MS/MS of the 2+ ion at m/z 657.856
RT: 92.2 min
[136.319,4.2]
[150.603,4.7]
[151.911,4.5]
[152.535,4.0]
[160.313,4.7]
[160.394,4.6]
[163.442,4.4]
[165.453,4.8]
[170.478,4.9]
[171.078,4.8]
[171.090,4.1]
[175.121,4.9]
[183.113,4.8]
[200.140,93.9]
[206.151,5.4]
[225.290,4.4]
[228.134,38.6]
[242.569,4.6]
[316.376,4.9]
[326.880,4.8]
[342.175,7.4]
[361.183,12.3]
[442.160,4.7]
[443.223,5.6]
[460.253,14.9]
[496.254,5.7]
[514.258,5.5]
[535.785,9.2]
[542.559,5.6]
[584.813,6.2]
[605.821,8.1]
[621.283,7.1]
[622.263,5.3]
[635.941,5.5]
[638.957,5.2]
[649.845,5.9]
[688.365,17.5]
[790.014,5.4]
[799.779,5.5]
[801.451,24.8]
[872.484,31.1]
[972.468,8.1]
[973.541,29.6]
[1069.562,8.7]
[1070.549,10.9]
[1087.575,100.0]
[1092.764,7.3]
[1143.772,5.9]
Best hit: NINTALK[Succinyl]VADR, good, 90%
Formula: C55H95N17O20 | Calculated mass: 1313.6939 Da | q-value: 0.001 | Protein's organism: Saccharomyces cerevisiae | Specificity: one end was not made by the enzyme
Fragment matches:
ion	m/z
y1	175.121
y3	361.183
y4	460.253
y5	688.365
y6	801.451
y7	872.484
y8	973.541
y9	1087.575
b2	228.134
b3	342.175
b4	443.223
b5	514.258
y9-H2O	1069.562
y9-NH3	1070.549
y9-NH3++	535.785
b5-H2O	496.254
a2	200.140

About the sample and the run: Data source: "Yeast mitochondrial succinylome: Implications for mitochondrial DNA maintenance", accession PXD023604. Sample origin: Saccharomyces cerevisiae. Recorded for this sample: material: mitochondria (mitoplasts); genotype: wild type; extract: anti-succinyllysine enrichment. Proteins were proteolysed with trypsin. Acquired on LTQ Orbitrap Elite with HCD.